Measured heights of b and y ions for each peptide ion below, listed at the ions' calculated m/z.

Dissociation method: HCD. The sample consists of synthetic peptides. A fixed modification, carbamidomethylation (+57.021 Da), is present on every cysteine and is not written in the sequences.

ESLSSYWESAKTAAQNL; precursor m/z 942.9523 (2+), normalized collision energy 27
  132.1019/8% = y1
  217.0819/25% = b2
  246.1448/60% = y2
  330.1660/18% = b3
  374.2034/19% = y3
  417.1980/18% = b4
  445.2405/13% = y4
  504.2300/7% = b5
  516.2776/6% = y5
  617.3253/11% = y6
  667.2933/15% = b6
  720.8357/3% = b13^2
  745.4203/43% = y7
  756.3542/9% = b14^2
  816.4574/29% = y8
  820.3835/4% = b15^2
  853.3727/13% = b7
  877.4050/12% = b16^2
  903.4894/70% = y9
  982.4153/17% = b8
  1032.5320/68% = y10
  1069.4473/6% = b9
  1140.4844/7% = b10
  1218.6113/100% = y11
  1268.5793/5% = b11
  1369.6271/9% = b12
  1381.6747/33% = y12
  1440.6642/16% = b13
  1468.7067/27% = y13
  1511.7013/19% = b14
  1555.7388/18% = y14
  1639.7599/9% = b15

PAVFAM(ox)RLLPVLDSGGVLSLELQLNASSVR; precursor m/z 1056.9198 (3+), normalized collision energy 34
  169.0972/30% = b2
  175.1190/51% = y1
  268.1656/22% = b3
  361.2194/24% = y3
  448.2514/13% = y4
  508.2915/17% = b9^2
  519.2885/26% = y5
  633.3315/43% = y6
  746.4155/43% = y7
  820.9451/16% = b16^2
  870.4793/14% = b17^2
  874.4741/53% = y8
  987.5582/65% = y9
  1015.5757/100% = b9
  1116.6007/58% = y10
  1229.6848/46% = y11
  1316.7168/68% = y12
  1429.8009/43% = y13
  1439.8079/12% = b13
  1528.8694/14% = y14
  1642.9122/16% = y16

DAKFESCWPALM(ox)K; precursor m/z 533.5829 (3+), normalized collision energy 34
  147.1128/38% = y1
  187.0713/6% = b2
  288.1647/38% = y5^2
  294.1482/24% = y2
  296.1423/1% = b5^2
  315.1663/5% = b3
  339.6583/3% = b6^2
  381.2044/1% = y6^2
  407.2323/19% = y3
  462.2347/7% = b4
  478.2694/17% = y4
  575.3221/100% = y5
  591.2773/10% = b5
  653.3002/2% = b11^2
  678.3093/8% = b6
  706.8387/1% = y11^2
  761.4014/7% = y6
  838.3400/21% = b7
  1024.4193/2% = b8

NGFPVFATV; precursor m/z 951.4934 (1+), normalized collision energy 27
  172.0717/4% = b2
  219.1339/4% = y2
  319.1401/40% = b3
  416.1928/8% = b4
  437.2395/7% = y4
  515.2612/17% = b5
  633.3607/100% = y6
  662.3297/19% = b6
  733.3668/19% = b7
  780.4291/8% = y7
  834.4145/10% = b8

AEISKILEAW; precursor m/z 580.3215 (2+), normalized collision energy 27
  201.0870/82% = b2
  205.0972/100% = y1
  276.1343/54% = y2
  314.1711/13% = b3
  378.2367/1% = b7^2
  401.2031/6% = b4
  405.1768/7% = y3
  442.7580/2% = b8^2
  478.2766/1% = b9^2
  480.2816/8% = y8^2
  518.2609/4% = y4
  529.2980/7% = b5
  544.8030/1% = y9^2
  631.3450/4% = y5
  642.3821/32% = b6
  755.4662/39% = b7
  759.4399/11% = y6
  846.4720/52% = y7
  884.5088/28% = b8
  955.5459/40% = b9
  959.5560/55% = y8
  1088.5986/1% = y9

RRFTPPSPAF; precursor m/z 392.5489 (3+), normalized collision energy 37
  157.1084/4% = b2^2
  166.0863/100% = y1
  230.6426/12% = b3^2
  237.1234/4% = y2
  281.1664/26% = b4^2
  313.2095/2% = b2
  329.6928/22% = b5^2
  334.1761/3% = y3
  378.2192/53% = b6^2
  421.7352/83% = b7^2
  460.2779/2% = b3
  470.2616/13% = b8^2
  505.7802/5% = b9^2
  658.3784/2% = b5
  755.4311/6% = b6
  842.4631/4% = b7
  939.5159/2% = b8

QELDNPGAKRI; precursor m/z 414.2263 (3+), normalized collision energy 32
  132.1019/8% = y1
  258.1085/3% = b2
  272.6819/4% = y5^2
  288.2030/6% = y2
  321.2083/100% = y6^2
  378.2298/20% = y7^2
  416.2980/11% = y3
  435.7432/28% = y8^2
  487.3351/22% = y4
  492.2853/14% = y9^2
  544.3566/57% = y5
  555.2885/11% = b10^2
  641.4093/69% = y6
  755.4523/5% = y7
  870.4792/8% = y8

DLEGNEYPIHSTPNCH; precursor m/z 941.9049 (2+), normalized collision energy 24
  156.0768/44% = y1
  316.1074/18% = y2
  527.2031/77% = y4
  628.2508/14% = y5
  658.2679/37% = b6
  715.2828/33% = y6
  763.3281/59% = y13^2
  821.3312/20% = b7
  827.8494/28% = y14^2
  852.3417/29% = y7
  884.3914/22% = y15^2
  1062.4785/100% = y9
  1168.5270/19% = b10
  1225.5419/25% = y10
  1255.5590/14% = b11

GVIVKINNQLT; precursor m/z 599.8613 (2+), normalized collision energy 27
  120.0655/13% = y1
  157.0972/33% = b2
  233.1496/29% = y2
  270.1812/60% = b3
  361.2082/2% = y3
  369.2496/27% = b4
  419.7609/14% = b8^2
  483.7902/55% = b9^2
  497.3446/4% = b5
  521.8164/3% = y9^2
  540.3322/13% = b10^2
  589.2940/2% = y5
  610.4286/14% = b6
  702.3781/3% = y6
  724.4716/16% = b7
  830.4730/33% = y7
  838.5145/23% = b8
  929.5414/39% = y8
  966.5731/100% = b9
  1042.6255/18% = y9
  1079.6571/5% = b10